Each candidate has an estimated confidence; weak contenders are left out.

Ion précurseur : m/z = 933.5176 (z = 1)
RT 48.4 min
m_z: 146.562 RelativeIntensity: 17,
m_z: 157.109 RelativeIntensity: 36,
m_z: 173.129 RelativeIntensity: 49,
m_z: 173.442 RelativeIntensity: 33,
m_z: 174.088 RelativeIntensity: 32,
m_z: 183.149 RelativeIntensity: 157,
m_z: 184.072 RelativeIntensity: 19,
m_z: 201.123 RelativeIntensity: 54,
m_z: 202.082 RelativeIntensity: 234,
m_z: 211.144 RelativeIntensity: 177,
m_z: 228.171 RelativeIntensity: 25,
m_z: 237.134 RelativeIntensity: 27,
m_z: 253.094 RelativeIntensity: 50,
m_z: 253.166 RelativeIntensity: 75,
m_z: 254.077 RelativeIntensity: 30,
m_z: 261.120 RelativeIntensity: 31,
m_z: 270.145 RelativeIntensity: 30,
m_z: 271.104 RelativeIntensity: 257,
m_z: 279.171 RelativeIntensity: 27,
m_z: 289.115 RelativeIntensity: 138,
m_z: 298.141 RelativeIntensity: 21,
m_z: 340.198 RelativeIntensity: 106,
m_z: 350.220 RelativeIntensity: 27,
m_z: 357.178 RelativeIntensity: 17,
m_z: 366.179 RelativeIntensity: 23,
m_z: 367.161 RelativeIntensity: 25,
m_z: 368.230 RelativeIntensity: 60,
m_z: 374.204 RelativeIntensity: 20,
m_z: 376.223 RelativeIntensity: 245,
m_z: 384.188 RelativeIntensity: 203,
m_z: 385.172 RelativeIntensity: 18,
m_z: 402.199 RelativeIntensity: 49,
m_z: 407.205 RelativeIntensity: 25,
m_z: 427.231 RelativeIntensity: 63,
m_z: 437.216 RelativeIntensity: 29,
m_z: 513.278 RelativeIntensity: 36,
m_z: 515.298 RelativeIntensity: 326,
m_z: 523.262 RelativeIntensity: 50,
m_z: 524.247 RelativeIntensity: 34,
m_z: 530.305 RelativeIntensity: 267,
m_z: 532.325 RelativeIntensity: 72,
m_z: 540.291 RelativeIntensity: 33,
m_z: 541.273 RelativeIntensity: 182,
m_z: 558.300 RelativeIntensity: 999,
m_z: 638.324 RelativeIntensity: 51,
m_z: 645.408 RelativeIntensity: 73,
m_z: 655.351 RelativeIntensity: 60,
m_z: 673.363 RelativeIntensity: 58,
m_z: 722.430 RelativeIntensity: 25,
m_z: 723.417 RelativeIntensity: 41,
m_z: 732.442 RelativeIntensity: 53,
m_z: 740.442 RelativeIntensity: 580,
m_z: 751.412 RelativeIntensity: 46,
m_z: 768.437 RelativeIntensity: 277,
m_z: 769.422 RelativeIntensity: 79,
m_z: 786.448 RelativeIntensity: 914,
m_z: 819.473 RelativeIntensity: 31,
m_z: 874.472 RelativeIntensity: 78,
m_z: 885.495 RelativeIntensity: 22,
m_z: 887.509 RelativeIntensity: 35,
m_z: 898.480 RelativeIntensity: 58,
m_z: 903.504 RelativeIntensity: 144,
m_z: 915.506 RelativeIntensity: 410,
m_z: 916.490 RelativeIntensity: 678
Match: NSSIRPIF
Reliability: almost certain
Runners-up: none
Elemental formula: C42H68N12O12
Precursor mass error: +2.5 ppm
Share of listed intensity explained: 68%
From protein: Protein regulator of cytokinesis 1 (PRC1, O43663)
Protein positions: 499-506
Organism: Homo sapiens
Observed mass: 932.510 Da
Residues whose order the peaks leave open: none
Peak identities: {"int. SI-CO": 173.129, "a2": 174.088, "int. PI-CO": 183.149, "int. SI": 201.123, "b2": 202.082, "int. PI": 211.144, "a3": 261.120, "y2": 279.171, "b3": 289.115, "a4": 374.204, "y3": 376.223, "b4-H2O": 384.188, "b4-NH3": 385.172, "b4": 402.199, "y4-NH3": 515.298, "a5": 530.305, "y4": 532.325, "b5-H2O": 540.291, "b5-NH3": 541.273, "b5": 558.300, "b6-NH3": 638.324, "y5": 645.408, "b6": 655.351, "y6": 732.442, "a7": 740.442, "b7-NH3": 751.412, "b7": 768.437, "y7": 819.473, "parent-H2O": 915.506, "parent-NH3": 916.490}

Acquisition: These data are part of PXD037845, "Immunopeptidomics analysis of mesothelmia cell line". The analysed material came from Homo sapiens. Enzyme field: none; sample not digested. The data come from Orbitrap Fusion.